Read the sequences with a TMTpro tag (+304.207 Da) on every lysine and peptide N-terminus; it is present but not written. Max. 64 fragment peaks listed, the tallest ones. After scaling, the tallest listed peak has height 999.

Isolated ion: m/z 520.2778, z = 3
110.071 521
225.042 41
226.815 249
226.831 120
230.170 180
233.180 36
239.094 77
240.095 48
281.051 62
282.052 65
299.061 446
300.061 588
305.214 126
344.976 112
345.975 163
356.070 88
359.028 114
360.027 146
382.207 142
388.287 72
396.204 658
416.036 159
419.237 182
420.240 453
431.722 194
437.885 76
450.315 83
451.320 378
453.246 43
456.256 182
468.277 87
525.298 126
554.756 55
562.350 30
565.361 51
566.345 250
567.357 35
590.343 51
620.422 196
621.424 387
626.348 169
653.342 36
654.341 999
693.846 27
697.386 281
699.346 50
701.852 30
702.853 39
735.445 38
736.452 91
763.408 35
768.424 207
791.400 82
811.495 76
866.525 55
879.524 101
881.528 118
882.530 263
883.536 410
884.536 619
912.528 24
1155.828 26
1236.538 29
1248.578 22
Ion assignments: 451.320 -> y1, 566.345 -> y2, 697.386 -> y3, 768.424 -> y4, 453.246 -> y5(2+), 468.277 -> b1, 525.298 -> b2, 654.341 -> b3, 791.400 -> b4, 396.204 -> b4(2+), 431.722 -> b5(2+), 554.756 -> b7(2+), 626.348 -> a3, 763.408 -> a4, 110.071 -> imm. H, 305.214 -> whole tag
Proposed sequence: YGEHAMDK
Reliability: 99%
Modified residues: only the fixed ones
Formula: C56[13C]14H109N13[15N]4O20S
Theoretical neutral mass: 1557.8107 Da
Error: +0.6 ppm
Bonds covered: 7 of 7
Measured neutral mass: 1557.812 Da
Stretches of unproven order: none

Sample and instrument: Digested with trypsin. The data come from Orbitrap Fusion Lumos.